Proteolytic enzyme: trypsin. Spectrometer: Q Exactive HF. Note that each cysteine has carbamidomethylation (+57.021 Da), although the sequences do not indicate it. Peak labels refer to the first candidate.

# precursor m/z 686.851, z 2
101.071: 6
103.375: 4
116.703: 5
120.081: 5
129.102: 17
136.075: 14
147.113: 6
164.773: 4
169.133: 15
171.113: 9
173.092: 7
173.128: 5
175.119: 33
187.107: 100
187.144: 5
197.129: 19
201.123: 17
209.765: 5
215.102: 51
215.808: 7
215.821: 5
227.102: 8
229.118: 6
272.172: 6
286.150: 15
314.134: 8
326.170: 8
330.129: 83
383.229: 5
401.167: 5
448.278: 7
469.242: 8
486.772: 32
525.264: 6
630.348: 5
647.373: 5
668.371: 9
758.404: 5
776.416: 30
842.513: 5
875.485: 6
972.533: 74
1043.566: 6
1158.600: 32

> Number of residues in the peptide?
Residue count: 13.

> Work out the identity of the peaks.
y1 +K (147.113), y4 +SLT (448.278), y6 +QA (647.373), y7 +E (776.416), y8 +V (875.485), y9 +P (972.533), y9++ (486.772), y10 +A (1043.566), y11 +D (1158.600), b2 +DV (215.102), b3 +D (330.129), b4 +A (401.167), y1-H2O (129.102), y6-NH3 (630.348), y7-H2O (758.404), a2 (187.107), PV-CO internal (169.133), SL-CO internal (173.128), PV internal (197.129), SL internal (201.123), VE internal (229.118), PVE internal (326.170), PVEQA internal (525.264), Q immonium (101.071)

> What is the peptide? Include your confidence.
DVDAPVEQASLTK (0.99)